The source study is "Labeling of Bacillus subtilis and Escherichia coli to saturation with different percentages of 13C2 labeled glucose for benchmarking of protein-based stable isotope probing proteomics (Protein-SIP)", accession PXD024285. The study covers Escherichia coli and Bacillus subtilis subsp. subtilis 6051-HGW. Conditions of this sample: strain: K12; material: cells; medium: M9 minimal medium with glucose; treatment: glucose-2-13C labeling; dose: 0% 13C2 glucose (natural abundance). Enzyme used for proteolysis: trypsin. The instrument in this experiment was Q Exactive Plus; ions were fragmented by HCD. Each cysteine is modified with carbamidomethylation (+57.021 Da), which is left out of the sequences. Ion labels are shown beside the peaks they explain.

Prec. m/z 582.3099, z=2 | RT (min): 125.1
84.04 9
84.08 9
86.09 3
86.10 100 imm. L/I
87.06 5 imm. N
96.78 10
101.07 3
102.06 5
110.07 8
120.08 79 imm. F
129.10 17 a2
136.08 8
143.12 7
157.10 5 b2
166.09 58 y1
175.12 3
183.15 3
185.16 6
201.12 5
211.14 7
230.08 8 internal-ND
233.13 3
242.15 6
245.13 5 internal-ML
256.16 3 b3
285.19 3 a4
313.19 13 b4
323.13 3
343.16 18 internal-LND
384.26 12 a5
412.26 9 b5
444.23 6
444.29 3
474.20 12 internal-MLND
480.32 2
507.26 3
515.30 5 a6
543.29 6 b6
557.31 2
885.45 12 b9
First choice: VGVGVMLNDLF
Conf.: secure
Also possible: none
PTMs: none | Calculated monoisotopic mass: 1162.6056 Da | Error: -0.3 ppm | Intensity explained: 77% | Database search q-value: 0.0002 | Protein: Phospholipase A1 (pldA, P0A922) | Residues: 279-289 | Precursor neutral mass: 1162.605 Da | Stretches of unproven order: V1-G2, L7-D9